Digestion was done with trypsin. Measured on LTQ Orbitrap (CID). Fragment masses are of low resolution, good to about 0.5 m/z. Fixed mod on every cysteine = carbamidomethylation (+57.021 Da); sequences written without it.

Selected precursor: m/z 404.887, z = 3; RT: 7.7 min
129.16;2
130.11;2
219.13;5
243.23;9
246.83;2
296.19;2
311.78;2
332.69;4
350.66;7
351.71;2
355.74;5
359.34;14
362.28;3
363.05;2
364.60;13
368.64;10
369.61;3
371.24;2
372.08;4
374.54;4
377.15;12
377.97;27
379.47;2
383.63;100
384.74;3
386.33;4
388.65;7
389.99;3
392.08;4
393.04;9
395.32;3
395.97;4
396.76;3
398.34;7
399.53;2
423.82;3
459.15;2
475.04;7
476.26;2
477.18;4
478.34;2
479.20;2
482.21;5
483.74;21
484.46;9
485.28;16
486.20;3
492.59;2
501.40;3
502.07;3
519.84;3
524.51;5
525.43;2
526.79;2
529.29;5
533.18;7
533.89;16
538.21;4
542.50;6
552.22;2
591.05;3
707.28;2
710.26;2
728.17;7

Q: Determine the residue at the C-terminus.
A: Lysine [K].

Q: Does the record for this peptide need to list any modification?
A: Yes, the peptide has oxidation on M1.

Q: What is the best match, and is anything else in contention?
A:
- M[+15.9949]VTKDHPQIK (confidence 0.99)

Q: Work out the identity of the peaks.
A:
* 219.13 = a(2)
* 243.23 = y(4)^2+ or y(2)-NH3
* 364.60 = b(6)^2+
* 483.74 = y(8)^2+
* 485.28 = y(4)
* 486.20 = y(4) 13C
* 728.17 = b(6)

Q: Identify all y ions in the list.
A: y4 and y8.